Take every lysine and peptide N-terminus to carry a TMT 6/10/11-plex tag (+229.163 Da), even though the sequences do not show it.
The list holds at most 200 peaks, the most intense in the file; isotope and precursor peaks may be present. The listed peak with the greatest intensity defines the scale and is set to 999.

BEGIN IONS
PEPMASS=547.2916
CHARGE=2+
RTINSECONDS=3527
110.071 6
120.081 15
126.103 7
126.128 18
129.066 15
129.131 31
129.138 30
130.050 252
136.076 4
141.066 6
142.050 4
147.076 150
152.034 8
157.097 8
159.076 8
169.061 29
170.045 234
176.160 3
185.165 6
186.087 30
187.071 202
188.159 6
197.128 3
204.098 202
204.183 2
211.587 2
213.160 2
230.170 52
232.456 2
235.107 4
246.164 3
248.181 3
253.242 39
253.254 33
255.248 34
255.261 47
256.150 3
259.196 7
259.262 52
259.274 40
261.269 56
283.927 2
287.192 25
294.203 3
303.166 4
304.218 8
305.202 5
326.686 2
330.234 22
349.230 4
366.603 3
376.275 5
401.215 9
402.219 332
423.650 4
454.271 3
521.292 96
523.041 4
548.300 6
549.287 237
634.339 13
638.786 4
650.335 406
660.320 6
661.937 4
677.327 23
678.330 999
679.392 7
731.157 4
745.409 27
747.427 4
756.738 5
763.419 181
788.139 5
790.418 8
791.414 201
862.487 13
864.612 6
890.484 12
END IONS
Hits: {"GDFELVGQ": "secure, 99%"}
Molecular formula: C46[13C]4H77N10[15N]O16; Calculated monoisotopic mass: 1092.5654 Da; Mass error: +2.9 ppm; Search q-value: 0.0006; Cleavage: one end was not made by the enzyme
Peak labels:
immonium F: 120.081
reporter: 126.128
y1-H2O: 129.066
reporter: 129.131
reporter: 129.138
y1: 147.076
int. VG: 157.097
int. LV-CO: 185.165
y2-H2O: 186.087
y2-NH3: 187.071
y2: 204.098
int. LV: 213.160
cleaved tag: 230.170
a1: 259.196
b1: 287.192
y3: 303.166
b2: 402.219
a3: 521.292
b3: 549.287
a4: 650.335
b4-H2O: 660.320
b4: 678.330
a5: 763.419
b5: 791.414
a6: 862.487
b6: 890.484

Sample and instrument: Sample: Lathyrus oleraceus subsp. oleraceus. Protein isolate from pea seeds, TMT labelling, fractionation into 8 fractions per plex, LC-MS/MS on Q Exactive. Recorded for this sample: material: seed protein isolate. Proteolysis: trypsin. The peptides were measured on Q Exactive.